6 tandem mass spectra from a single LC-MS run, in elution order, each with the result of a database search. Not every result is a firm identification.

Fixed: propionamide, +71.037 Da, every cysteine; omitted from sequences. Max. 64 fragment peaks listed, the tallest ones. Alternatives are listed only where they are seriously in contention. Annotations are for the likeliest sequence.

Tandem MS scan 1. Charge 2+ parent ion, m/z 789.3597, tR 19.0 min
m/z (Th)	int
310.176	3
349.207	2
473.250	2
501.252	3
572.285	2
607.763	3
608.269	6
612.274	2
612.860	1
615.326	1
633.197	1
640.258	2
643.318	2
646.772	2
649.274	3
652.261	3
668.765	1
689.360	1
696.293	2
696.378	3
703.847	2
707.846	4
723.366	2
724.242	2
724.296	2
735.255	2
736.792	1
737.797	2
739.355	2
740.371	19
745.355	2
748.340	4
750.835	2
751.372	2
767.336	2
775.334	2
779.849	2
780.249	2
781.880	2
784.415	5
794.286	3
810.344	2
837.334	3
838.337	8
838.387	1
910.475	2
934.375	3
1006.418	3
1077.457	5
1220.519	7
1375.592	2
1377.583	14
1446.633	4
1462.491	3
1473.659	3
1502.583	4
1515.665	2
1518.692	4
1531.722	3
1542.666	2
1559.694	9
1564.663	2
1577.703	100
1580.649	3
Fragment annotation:
* 649.274 = y5
* 748.340 = y6
* 1006.418 = y8
* 1077.457 = y9
* 607.763 = y10^2
* 1377.583 = y11
* 501.252 = b4
* 572.285 = b5
* 473.250 = a4
* 1577.703 = p
Candidates:
1. TVYHAEEVQCDGR: 90%

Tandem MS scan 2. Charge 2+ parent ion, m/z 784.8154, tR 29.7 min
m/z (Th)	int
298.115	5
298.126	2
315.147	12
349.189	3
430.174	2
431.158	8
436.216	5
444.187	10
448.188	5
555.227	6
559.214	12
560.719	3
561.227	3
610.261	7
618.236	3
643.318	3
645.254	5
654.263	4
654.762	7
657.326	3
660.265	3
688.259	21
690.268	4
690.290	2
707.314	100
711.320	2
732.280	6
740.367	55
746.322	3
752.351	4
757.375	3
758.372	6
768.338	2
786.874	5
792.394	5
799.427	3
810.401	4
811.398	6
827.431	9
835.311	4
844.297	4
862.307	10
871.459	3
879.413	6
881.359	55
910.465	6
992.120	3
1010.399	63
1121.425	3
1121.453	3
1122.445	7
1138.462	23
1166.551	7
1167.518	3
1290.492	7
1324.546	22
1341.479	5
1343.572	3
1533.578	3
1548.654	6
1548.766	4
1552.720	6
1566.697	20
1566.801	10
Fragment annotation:
* 349.189 = y3
* 436.216 = y4
* 610.261 = y5
* 707.314 = y6
* 881.359 = y7
* 1010.399 = y8
* 1138.462 = y9
* 1324.546 = y10
* 431.158 = b3
* 559.214 = b4
* 688.259 = b5
* 862.307 = b6
* 690.290 = y6-17
* 1121.425 = y9-17
* 561.227 = y9-17^2
* 654.263 = y10-17^2
* 844.297 = b6-18
* 660.265 = a5
* 315.147 = WQ internal
* 444.187 = EWQ internal
* 618.236 = WQEC internal
* 654.762 = y10-17^2 M+1
Candidates:
1. DEWQECPCSSSR: 99%

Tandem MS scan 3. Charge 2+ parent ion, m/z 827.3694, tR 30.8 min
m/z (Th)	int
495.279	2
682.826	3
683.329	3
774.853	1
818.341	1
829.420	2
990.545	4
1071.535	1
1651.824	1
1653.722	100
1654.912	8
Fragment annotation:
* 495.279 = y8^2
* 682.826 = y11^2
* 1653.722 = p
* 683.329 = y11^2 M+1
Candidates:
1. CDMEDERVISTER: 60%

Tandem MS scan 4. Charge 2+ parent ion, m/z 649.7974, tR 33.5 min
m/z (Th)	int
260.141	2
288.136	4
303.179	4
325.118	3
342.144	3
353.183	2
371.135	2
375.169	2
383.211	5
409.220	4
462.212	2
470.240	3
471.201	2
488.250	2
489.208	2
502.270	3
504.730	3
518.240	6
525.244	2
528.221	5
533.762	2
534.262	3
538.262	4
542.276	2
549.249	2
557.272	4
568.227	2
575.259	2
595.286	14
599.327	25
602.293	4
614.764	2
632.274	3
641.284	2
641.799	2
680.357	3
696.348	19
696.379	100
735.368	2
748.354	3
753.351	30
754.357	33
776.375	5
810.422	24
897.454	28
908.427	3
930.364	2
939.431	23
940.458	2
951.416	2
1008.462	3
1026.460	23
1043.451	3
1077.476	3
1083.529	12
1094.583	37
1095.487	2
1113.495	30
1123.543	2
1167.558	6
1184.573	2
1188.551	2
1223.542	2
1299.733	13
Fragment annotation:
* 409.220 = y3
* 538.262 = y4
* 595.286 = y5
* 753.351 = y7
* 939.431 = y8
* 1026.460 = y9
* 1113.495 = y10
* 504.730 = y9-18^2
* 1095.487 = y10-18
* 1223.542 = y11-18
* 342.144 = b4-18
* 528.221 = b5-18
* 641.284 = p-17^2
* 489.208 = QSSW internal
Candidates:
1. GQSSWGTGESFR: 99%

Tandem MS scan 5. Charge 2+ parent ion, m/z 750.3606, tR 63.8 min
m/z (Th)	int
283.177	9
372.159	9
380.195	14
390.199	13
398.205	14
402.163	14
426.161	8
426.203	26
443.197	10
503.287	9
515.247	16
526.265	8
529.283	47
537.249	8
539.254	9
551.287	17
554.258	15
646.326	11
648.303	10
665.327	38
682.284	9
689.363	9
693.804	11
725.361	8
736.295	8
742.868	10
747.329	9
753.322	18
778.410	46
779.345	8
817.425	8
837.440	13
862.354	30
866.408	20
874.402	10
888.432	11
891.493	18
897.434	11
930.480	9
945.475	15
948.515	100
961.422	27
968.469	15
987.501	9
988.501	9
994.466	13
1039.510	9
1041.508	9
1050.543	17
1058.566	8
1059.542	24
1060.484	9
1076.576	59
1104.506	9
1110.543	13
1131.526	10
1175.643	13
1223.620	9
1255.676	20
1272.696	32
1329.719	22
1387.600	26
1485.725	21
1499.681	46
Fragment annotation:
* 897.434 = y7
* 968.469 = y8
* 1039.510 = y9
* 1110.543 = y10
* 1223.620 = y11
* 372.159 = b3-18
* 443.197 = b4-18
Candidates:
1. EM[+15.9949]LAAACQMFLGK: 90%

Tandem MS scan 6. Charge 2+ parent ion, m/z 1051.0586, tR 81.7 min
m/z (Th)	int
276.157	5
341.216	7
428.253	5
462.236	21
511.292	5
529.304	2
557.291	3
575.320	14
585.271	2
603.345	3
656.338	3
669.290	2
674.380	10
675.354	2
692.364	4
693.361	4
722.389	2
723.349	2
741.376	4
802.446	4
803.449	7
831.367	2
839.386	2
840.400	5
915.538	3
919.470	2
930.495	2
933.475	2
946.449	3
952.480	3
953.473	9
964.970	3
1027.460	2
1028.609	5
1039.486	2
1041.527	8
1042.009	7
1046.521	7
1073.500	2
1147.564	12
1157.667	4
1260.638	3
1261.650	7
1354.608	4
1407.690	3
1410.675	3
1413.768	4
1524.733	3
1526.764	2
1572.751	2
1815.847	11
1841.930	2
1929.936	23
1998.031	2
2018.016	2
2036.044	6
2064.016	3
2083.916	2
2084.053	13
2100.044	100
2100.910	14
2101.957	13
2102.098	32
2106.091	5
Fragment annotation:
* 603.345 = y5
* 674.380 = y6
* 802.446 = y7
* 915.538 = y8
* 1028.609 = y9
* 1413.768 = y12
* 557.291 = b5
* 1073.500 = b9
* 1841.930 = b16
* 1410.675 = b12-17
Candidates:
1. LELNSMQEQLIQAQNTLK: 90%

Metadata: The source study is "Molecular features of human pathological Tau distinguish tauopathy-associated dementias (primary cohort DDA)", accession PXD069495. Organism(s): Homo sapiens. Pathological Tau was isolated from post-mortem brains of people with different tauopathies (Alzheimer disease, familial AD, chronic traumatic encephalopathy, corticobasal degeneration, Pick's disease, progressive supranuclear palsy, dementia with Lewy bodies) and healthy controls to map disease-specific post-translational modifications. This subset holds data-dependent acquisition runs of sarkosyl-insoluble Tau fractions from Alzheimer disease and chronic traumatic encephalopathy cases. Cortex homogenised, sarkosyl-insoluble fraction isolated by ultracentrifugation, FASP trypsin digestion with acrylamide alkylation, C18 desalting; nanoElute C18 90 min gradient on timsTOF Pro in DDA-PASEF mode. The sample: material: cerebral cortex; clinical group: Alzheimer disease; extract: sarkosyl-insoluble fraction. The protease used was trypsin. Instrument: timsTOF Pro.